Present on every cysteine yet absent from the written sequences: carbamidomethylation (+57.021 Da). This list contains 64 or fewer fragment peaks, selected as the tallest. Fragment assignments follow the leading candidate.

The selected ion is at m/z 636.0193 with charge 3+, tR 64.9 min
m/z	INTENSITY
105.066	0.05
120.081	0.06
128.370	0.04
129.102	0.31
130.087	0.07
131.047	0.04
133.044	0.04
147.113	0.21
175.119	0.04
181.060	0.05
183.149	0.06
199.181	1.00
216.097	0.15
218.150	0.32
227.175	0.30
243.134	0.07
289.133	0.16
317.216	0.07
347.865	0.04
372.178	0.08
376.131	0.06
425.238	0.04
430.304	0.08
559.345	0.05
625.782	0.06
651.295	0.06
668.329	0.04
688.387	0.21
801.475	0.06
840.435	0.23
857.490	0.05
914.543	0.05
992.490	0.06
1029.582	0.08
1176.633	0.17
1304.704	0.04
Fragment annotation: 147.113 y1, 218.150 y2, 317.216 y3, 430.304 y4, 559.345 y5, 688.387 y6, 801.475 y7, 914.543 y8, 1029.582 y9, 1176.633 y10, 840.435 y14^2+, 227.175 b2, 992.490 b8, 129.102 y1-18, 130.087 y1-17, 425.238 b4-17, 199.181 a2, 216.097 internal-SQ, 243.134 internal-LE, 289.133 internal-CK, 372.178 internal-LEE, 376.131 internal-SQC, 120.081 immonium F, 133.044 immonium C(cam)
Sequences that fit:
1) LLSQCKFDLLEELVAK	99%
Modified residues: only the fixed ones
Calculated monoisotopic mass: 1905.0281 Da
Error: +4.2 ppm
Share of listed intensity explained: 87%
Bond coverage: 11 of 15
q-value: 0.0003
Protein match: m-AAA protease-interacting protein 1, mitochondrial (MAIP1, Q8WWC4)
Residues: 158-173
Precursor neutral mass: 1905.036 Da
Order taken from the database: S3-K6

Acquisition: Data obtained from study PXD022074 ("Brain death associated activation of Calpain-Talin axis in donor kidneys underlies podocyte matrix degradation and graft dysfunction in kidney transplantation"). Organism(s): Homo sapiens. Experimental condition: run type: fraction series; material: kidney cortex biopsy, pooled; fraction: gel slice 20. Digestion: trypsin. Instrument: Q Exactive HF.